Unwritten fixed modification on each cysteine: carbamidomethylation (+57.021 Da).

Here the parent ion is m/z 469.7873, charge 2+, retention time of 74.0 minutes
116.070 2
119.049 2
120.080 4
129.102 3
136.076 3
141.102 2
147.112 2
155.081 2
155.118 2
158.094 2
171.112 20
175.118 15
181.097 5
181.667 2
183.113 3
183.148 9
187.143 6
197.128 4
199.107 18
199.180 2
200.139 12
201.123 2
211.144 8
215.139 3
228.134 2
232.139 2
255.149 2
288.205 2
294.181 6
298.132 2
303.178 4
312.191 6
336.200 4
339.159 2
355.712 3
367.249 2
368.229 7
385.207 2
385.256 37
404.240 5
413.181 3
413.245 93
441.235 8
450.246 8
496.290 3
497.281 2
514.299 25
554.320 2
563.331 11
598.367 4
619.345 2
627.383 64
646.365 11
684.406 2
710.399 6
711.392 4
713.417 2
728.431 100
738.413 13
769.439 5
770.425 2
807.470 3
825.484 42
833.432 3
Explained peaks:
175.118 → y1 +R
288.205 → y2 +L
385.256 → y3 +P
514.299 → y4 +E
627.383 → y5 +L
728.431 → y6 +T
825.484 → y7 +P
413.245 → y7(2+)
211.144 → b2 +IP
312.191 → b3 +T
554.320 → b5 +LE
158.094 → y1-NH3
367.249 → y3-H2O
368.229 → y3-NH3
496.290 → y4-H2O
355.712 → y6-H2O(2+)
807.470 → y7-H2O
404.240 → y7-H2O(2+)
294.181 → b3-H2O
183.148 → a2
171.112 → PT-CO internal
181.097 → PT-H2O internal
187.143 → TL-CO internal
197.128 → TL-H2O internal
199.107 → PT internal
215.139 → TL internal
441.235 → PTLE internal
Shortlist:
1. IPTLEPLR | 99%
Mods: none
Chemical formula: C43H75N11O12
Share of listed intensity explained: 78%
Bonds covered: 7 of 7
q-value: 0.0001
Protein match: Pup deamidase/depupylase (dop, P9WNU9)
Position in protein: 470-477
Organism: Mycobacterium tuberculosis
Order taken from the database: none

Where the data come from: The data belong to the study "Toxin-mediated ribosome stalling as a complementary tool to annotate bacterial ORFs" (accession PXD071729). Source species: Mycobacterium tuberculosis H37Rv. Protease for the digest: trypsin. The peptides were measured on Orbitrap Eclipse.